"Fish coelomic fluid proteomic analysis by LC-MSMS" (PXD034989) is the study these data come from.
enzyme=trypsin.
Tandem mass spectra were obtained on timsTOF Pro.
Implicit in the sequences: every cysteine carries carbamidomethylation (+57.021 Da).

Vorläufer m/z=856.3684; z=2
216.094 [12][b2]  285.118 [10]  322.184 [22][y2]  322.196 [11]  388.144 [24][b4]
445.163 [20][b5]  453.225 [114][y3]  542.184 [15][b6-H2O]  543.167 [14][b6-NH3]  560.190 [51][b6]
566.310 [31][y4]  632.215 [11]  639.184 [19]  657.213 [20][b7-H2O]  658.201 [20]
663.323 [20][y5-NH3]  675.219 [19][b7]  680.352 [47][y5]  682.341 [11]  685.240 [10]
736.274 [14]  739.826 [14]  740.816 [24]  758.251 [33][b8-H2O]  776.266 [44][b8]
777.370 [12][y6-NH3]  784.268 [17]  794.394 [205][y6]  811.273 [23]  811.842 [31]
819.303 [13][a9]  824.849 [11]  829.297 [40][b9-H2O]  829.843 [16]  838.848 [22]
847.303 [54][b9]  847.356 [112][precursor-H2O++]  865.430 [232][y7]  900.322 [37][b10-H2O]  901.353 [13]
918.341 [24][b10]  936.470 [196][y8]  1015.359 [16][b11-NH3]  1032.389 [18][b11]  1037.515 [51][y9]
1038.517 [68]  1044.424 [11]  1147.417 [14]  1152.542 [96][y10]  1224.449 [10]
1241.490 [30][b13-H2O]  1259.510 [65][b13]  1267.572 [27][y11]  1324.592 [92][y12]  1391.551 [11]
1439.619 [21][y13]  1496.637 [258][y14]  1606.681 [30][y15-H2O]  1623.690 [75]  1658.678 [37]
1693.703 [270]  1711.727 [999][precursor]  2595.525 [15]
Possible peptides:
1. SQGDGDDTAANNIMFR 0.99
Monoisotopic mass: 1710.7268 Da; Precursor mass error: -2.6 ppm; Share of listed intensity explained: 80%; Backbone bonds with an ion: 13 of 15; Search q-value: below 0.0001; Residues whose order the peaks leave open: S1-Q2, F15-R16